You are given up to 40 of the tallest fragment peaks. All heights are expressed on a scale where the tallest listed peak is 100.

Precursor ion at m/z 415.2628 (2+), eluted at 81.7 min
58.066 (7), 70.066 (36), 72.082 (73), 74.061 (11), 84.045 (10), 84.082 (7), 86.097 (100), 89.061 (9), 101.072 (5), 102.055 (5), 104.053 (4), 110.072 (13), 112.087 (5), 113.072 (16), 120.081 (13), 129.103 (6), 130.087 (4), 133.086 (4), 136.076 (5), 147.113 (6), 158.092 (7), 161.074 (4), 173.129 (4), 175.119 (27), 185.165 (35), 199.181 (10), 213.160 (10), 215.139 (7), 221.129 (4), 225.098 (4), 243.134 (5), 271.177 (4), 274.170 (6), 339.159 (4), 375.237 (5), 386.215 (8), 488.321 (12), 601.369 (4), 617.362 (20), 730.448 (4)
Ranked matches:
1) VLELSLR, 0.99
Chemical formula: C37H68N10O11
Share of listed intensity explained: 63%
Cleavages seen: 5 of 6
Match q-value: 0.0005
From protein: ATP-dependent Clp protease ATP-binding subunit ClpC1 (clpC1, A0R574)
Residues: 87-93
Precursor neutral mass: 828.511 Da
Peak identities:
58.066 7 unknown
70.066 36 unknown
72.082 73 imm V
74.061 11 unknown
84.045 10 imm E-H2O
84.082 7 unknown
86.097 100 imm L/I
89.061 9 unknown
101.072 5 unknown
102.055 5 imm E
104.053 4 unknown
110.072 13 unknown
112.087 5 imm R-NH3
113.072 16 unknown
120.081 13 unknown
129.103 6 unknown
130.087 4 unknown
133.086 4 unknown
136.076 5 unknown
147.113 6 unknown
158.092 7 y1-NH3
161.074 4 unknown
173.129 4 unknown
175.119 27 y1
185.165 35 a2
199.181 10 unknown
213.160 10 b2
215.139 7 int(LE-CO)
221.129 4 unknown
225.098 4 unknown
243.134 5 int(LE)
271.177 4 y2-NH3
274.170 6 unknown
339.159 4 unknown
375.237 5 y3
386.215 8 unknown
488.321 12 y4
601.369 4 unknown
617.362 20 y5
730.448 4 y6

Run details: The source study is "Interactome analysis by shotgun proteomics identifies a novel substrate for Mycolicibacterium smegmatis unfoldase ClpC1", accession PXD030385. Sample: Mycolicibacterium smegmatis MC2 155. Sample details: strain: MC2155; treatment: anti-FLAG co-immunoprecipitation. For digestion, trypsin was used. Source instrument: Q Exactive.